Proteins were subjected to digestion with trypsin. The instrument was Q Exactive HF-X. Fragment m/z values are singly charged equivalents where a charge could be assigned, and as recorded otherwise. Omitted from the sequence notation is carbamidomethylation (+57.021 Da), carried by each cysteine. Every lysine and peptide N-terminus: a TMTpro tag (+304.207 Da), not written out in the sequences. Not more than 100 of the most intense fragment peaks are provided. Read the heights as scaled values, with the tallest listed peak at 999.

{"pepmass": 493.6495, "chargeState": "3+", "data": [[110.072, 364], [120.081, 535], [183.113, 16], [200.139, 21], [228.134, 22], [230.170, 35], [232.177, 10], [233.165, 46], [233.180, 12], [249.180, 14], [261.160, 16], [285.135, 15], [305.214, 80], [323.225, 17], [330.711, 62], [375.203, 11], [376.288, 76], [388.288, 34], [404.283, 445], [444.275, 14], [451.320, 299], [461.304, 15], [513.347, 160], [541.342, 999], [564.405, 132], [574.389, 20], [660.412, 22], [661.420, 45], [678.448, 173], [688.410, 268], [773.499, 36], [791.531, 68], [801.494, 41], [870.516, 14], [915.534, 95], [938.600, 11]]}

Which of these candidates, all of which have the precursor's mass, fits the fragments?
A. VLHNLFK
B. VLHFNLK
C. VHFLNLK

Best fit: C

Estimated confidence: 0.99
Labelled peaks:
ion	m/z
H immonium	110.072
F immonium	120.081
internal LN-CO	200.139
internal LN	228.134
internal FL-CO	233.165
internal FL	261.160
internal HF	285.135
cleaved tag	305.214
internal FLN	375.203
a1	376.288
b1	404.283
y1	451.320
a2	513.347
b2	541.342
y2	564.405
a3	660.412
y3-NH3	661.420
y3	678.448
b3	688.410
a4	773.499
y4	791.531
b4	801.494
b5	915.534
y5	938.600